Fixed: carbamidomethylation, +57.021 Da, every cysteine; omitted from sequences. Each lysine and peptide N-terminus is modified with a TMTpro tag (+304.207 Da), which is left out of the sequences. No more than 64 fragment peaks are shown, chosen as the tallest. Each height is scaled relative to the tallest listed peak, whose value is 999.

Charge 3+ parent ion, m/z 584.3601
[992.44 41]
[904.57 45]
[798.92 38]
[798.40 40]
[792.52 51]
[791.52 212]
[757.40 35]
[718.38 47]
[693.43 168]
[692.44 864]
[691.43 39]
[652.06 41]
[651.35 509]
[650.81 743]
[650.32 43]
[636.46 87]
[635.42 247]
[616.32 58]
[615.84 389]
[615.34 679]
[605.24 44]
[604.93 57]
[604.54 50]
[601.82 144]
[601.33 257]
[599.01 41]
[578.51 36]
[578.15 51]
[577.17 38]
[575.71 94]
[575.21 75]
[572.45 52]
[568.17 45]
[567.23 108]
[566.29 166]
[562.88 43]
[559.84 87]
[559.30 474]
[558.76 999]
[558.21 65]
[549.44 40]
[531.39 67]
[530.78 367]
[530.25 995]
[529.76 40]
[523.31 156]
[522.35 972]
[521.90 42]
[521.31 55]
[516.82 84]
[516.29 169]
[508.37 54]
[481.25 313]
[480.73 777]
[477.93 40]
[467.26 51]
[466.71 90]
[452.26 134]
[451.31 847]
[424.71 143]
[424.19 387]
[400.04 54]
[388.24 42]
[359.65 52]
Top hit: LYHELVGLAK
Confidence in the match: high
Close rivals: none
Modifications: only the fixed ones
Calculated mass: 1750.0638 Da
Matched intensity: 63%
Cleavages seen: 7 of 9
Species: Homo sapiens
Neutral mass: 1750.058 Da
Order not shown by the fragments: L1-H3
Fragment ions:
mz,ion
451.31,y1
522.35,y2
635.42,y3
692.44,y4
791.52,y5
904.57,y6
718.38,b3
424.19,b4(2+)
480.73,b5(2+)
530.25,b6(2+)
558.76,b7(2+)
615.34,b8(2+)
650.81,b9(2+)
452.26,y1 isotope
523.31,y2 isotope
636.46,y3 isotope
693.43,y4 isotope
792.52,y5 isotope

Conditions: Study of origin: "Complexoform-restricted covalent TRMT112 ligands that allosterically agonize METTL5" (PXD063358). The biological source of the sample is Homo sapiens. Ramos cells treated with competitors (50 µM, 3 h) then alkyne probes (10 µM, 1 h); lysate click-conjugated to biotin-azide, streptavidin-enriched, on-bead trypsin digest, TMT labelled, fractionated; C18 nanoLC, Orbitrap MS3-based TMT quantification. The sample: strain: Ramos; material: cells; extract: streptavidin enrichment of probe-labelled proteins (protein-directed ABPP); method: TMT multiplex, MS3, Orbitrap; multiplexed conditions: DMSO or competitors FWG-1A, FWG-1B, FWG-2A, FWG-2B (50 µM, 3 h) followed by alkyne probes FWG-3A, FWG-3B, FWG-4A, FWG-4B (10 µM, 1 h); fraction: 09. The proteins were cleaved with trypsin. Precursor fragmentation: CID. Fragment m/z values are accurate only to about 0.5.